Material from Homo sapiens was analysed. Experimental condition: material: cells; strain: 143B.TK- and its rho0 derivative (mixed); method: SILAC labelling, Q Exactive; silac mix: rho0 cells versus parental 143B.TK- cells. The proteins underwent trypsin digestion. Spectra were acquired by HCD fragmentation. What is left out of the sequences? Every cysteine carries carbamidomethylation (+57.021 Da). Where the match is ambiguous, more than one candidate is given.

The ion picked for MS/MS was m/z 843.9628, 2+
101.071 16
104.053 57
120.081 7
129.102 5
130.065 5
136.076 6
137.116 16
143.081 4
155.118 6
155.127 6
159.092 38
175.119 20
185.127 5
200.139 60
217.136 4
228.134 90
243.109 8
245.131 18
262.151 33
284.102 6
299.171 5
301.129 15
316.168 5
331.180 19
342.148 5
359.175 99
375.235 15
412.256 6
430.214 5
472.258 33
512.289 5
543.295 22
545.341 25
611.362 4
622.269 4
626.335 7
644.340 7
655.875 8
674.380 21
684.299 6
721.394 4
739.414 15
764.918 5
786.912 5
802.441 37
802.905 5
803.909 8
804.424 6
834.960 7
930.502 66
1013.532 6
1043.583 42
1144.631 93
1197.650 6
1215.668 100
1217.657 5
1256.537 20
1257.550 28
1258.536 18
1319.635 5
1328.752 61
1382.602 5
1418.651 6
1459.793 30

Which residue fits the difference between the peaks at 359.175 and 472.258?
Spacing 113.083 -> leucine or isoleucine (L/I), residue mass 113.084.

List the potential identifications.
1) NLMLATLQQEGLLSR - secure

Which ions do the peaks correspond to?
mz,ion
101.071,imm Q
104.053,imm M
175.119,y1
185.127,int(LA)
200.139,a2
217.136,int(LM-CO)
228.134,b2
245.131,int(LM)
262.151,y2
316.168,int(MLA)
331.180,a3
342.148,b3-NH3
359.175,b3
375.235,y3
472.258,b4
543.295,b5
545.341,y5
626.335,b6-H2O
644.340,b6
655.875,y12-H2O++
674.380,y6
721.394,y13-H2O++
739.414,b7-H2O
802.441,y7
834.960,precursor-H2O++
930.502,y8
1043.583,y9
1144.631,y10
1197.650,y11-H2O
1215.668,y11
1328.752,y12
1459.793,y13

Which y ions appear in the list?
y1, y2, y3, y5, y6, y7, y8, y9, y10, y11, y12 and y13.

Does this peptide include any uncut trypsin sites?
Missed sites: 0.

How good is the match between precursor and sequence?
Error in ppm: -1.4 (calculated m/z 843.9640).

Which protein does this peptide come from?
Coiled-coil alpha-helical rod protein 1 (CCHCR1, Q8TD31), residues 681 to 695.